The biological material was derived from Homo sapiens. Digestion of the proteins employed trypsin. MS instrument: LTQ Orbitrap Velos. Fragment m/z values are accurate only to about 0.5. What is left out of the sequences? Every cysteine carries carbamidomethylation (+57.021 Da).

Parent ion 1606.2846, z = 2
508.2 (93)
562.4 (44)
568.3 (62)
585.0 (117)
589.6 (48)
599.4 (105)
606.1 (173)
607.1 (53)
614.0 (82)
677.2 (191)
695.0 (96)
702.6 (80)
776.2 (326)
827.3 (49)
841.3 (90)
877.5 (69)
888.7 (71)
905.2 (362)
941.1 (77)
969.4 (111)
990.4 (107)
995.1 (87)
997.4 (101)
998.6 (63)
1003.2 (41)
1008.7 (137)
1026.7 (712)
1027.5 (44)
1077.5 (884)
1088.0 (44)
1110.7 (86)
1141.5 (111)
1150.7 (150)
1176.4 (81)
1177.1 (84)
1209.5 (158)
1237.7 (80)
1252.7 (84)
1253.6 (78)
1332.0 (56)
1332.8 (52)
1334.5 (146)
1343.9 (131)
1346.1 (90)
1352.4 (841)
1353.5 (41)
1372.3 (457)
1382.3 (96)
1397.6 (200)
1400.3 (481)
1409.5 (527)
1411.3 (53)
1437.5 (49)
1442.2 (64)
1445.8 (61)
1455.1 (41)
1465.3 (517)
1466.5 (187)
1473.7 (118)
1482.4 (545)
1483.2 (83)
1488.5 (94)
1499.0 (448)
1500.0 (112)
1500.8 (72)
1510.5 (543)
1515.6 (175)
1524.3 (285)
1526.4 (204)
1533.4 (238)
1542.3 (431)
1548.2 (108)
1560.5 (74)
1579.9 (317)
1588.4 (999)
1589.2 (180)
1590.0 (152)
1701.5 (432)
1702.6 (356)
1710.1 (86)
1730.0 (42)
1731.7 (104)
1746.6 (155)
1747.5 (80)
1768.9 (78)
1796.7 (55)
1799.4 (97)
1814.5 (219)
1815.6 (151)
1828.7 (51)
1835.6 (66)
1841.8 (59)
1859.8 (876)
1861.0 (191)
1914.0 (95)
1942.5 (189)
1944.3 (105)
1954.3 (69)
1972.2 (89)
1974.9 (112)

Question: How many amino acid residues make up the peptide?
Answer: Residue count: 28.

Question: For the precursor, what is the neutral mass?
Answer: Take the m/z, subtract 1.00728, multiply what remains by 2, and you get 3210.555 Da.

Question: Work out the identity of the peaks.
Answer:
508.2 → y_4
606.1 → b_5
677.2 → b_6
776.2 → b_7
841.3 → y_7
905.2 → b_8
969.4 → y_8
1026.7 → y_9
1027.5 → y_9 iso1
1077.5 → b_10
1141.5 → y_10
1209.5 → a_11 or y_21-18^2
1334.5 → b_12-18
1352.4 → b_12
1353.5 → b_12 iso1
1372.3 → y_24^2
1397.6 → y_12
1437.5 → a_13
1465.3 → b_13
1466.5 → b_13 iso1
1482.4 → b_26^2
1510.5 → y_13
1701.5 → b_15
1702.6 → b_15 iso1
1746.6 → y_15
1747.5 → y_15 iso1
1796.7 → b_16-18
1814.5 → b_16
1815.6 → b_16 iso1
1841.8 → y_16-18
1859.8 → y_16
1974.9 → y_17

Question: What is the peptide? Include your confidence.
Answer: (-17.03)-QQTQHAVEGDCDIHVLKQDGQFSVLFTK
Assignment confidence: almost certain, 99%
Runners-up: n/a

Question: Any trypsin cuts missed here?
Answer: 1, located after K17.

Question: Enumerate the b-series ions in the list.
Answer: b5, b6, b7, b8, b10, b12, b13, b15, b16 and b26.

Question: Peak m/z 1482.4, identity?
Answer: The peak at m/z 1482.4 comes from b_26^2, that is, the first 26 residues (QQTQHAVEGDCDIHVLKQDGQFSVLF), charge 2+.